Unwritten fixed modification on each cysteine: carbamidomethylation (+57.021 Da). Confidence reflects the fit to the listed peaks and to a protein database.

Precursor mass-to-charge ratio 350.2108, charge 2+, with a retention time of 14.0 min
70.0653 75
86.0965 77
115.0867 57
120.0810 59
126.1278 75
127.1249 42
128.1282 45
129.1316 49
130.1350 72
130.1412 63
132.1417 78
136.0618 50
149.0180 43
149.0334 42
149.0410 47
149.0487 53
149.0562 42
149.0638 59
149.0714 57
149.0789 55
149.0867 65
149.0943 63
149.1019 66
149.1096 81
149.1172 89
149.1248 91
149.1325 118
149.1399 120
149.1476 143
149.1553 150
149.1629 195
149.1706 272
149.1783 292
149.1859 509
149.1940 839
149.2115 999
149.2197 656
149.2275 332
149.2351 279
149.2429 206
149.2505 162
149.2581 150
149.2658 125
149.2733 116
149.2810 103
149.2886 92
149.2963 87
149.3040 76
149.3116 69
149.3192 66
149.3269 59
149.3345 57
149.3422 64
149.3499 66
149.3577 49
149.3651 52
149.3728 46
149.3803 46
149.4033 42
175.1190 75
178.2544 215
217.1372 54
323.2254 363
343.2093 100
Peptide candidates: unknown
Precursor neutral mass: 698.407 Da

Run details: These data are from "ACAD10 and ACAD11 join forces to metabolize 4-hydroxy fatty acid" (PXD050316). The biological source of the sample is Homo sapiens. HA/SBP-tagged ACAD10 affinity-purified from HepG2 lysate with anti-HA or streptavidin beads; S-Trap digestion with trypsin/LysC; nano-LC reversed-phase C18 gradient; Orbitrap Fusion Lumos DDA with HCD, Orbitrap MS1/MS2; Proteome Discoverer Sequest search. Sample details: material: cell lysate affinity pull-down; extract: anti-HA pull-down. Cleavage enzyme: trypsin. Measured on Orbitrap Fusion Lumos (HCD).